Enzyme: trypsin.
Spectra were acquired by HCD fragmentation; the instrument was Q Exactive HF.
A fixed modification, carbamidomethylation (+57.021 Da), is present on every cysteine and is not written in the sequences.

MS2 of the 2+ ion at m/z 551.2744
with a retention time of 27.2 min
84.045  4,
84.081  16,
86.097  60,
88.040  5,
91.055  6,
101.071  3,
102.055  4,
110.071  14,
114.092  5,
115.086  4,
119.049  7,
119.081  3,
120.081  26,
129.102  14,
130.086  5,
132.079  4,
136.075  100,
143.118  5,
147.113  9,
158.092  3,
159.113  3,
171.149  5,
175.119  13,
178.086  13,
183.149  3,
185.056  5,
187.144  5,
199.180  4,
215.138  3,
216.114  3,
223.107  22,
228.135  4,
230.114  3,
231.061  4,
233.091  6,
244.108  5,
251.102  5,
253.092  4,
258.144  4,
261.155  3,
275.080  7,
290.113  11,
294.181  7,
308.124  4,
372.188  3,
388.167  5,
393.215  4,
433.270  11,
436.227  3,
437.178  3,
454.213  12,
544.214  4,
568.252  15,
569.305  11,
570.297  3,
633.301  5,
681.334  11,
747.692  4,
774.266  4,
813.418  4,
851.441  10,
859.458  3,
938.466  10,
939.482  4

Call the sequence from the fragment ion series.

With m/z 551.2744 and charge 2+, the precursor has a neutral mass of 1100.534 Da.

y ladder from the C-terminus, baseline water + proton = 19.018:
y1 147.113: +128.095 = K
y2 294.181: +147.068 = F
y3 454.213: +160.032 = C(+57.02)
y4 568.252: +114.039 = N
y5 681.334: +113.082 = L/I
y7 851.441: +170.107 = a gap that fits A + V, or G + L/I (order open)
y8 938.466: +87.025 = S
From the end of the y ladder to the whole peptide (MH+): 163.08 = Y

Here is the b series, read from the N-terminus and starting from a proton (1.007):
b2 251.102: +250.095 = a gap that fits S + Y (order open)
b3 308.124: +57.022 = G

b 308.124 plus y 681.334 differs from the neutral mass plus two protons by 113.09 = L/I

The matched sequence, YSGLINCFK, has a theoretical mass of 1100.532 Da. Note that the steps do not separate L from I.

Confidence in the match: very high
Explained peaks:
ion	m/z
immonium Y	136.075
immonium L/I	86.097
immonium F	120.081
a2	223.107
immonium K-NH3	84.081
y4	568.252
y1-H2O	129.102
y3	454.213
y5	681.334
b3-H2O	290.113
y7	851.441
y8	938.466
y1	147.113
y2	294.181
int NC	275.080
b2-H2O	233.091
b2	251.102
y1-NH3	130.086
int INC	388.167
int IN	228.135
int SGL	258.144
b3	308.124
y3-NH3	437.178